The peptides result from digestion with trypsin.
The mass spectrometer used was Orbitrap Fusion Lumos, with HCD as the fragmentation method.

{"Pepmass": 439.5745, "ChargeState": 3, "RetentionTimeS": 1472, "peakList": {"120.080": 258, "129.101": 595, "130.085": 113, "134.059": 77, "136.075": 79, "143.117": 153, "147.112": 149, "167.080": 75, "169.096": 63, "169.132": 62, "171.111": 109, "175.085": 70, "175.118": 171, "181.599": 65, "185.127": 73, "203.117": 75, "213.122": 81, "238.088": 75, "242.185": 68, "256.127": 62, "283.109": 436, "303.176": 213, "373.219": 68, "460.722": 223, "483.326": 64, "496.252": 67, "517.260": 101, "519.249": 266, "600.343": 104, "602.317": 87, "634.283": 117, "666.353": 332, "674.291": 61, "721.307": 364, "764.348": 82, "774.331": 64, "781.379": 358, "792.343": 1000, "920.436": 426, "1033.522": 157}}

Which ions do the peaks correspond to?
143.117 is a2, 171.111 is b2, 175.118 is y1, 242.185 is int. IK, 303.176 is y2, 460.722 is y8++, 517.260 is y9++, 519.249 is y4, 602.317 is y11++, 721.307 is y6, 774.331 is y7-H2O, 792.343 is y7, 920.436 is y8, 1033.522 is y9

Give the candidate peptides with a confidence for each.
IGIIKASDSEQR [almost certain]

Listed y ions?
y1, y2, y4, y6, y7, y8, y9 and y11.

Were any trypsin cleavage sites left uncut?
Missed cleavage count: 1; located after K5.